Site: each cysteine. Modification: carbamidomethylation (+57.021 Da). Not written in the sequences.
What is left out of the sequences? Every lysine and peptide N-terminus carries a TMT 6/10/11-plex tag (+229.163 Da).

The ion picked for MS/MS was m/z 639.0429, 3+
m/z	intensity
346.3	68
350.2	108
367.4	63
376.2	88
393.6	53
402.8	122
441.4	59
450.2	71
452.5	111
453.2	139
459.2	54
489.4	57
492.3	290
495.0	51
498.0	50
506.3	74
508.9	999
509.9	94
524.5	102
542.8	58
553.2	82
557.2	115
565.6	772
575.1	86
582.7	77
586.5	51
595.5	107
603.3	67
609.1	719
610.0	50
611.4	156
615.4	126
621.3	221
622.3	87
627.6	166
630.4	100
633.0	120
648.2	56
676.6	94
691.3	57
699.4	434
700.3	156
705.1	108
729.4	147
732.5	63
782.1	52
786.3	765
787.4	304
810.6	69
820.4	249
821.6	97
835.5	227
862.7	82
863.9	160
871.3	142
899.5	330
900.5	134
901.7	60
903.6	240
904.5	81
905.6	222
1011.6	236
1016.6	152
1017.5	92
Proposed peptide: YLLLGNLLSPDNVVR
Certainty: near certain
Molecular formula: C85[13C]4H148N21[15N]O24
Calculated monoisotopic mass: 1914.1141 Da
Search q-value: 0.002
Protein's organism: Homo sapiens
Observed mass: 1914.107 Da
Specificity: one end was not made by the enzyme
Peak assignments: 350.2 y6^2, 441.4 y8-H2O^2, 506.3 b2, 508.9 b7^2, 565.6 b8^2, 609.1 b9^2, 633.0 prec-H2O^3, 699.4 y6, 700.3 y6 isotope, 732.5 b4, 786.3 y7, 787.4 y7 isotope, 871.3 b14^2, 899.5 y8, 900.5 y8 isotope, 903.6 b6, 904.5 b6 isotope, 1016.6 b7, 1017.5 b7 isotope

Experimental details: The sample material stems from Homo sapiens. Sample details: fraction: 18. For digestion, trypsin was used. Fragmentation was carried out by CID, with Orbitrap Fusion Lumos as the instrument. Fragment tolerance: 0.5 m/z.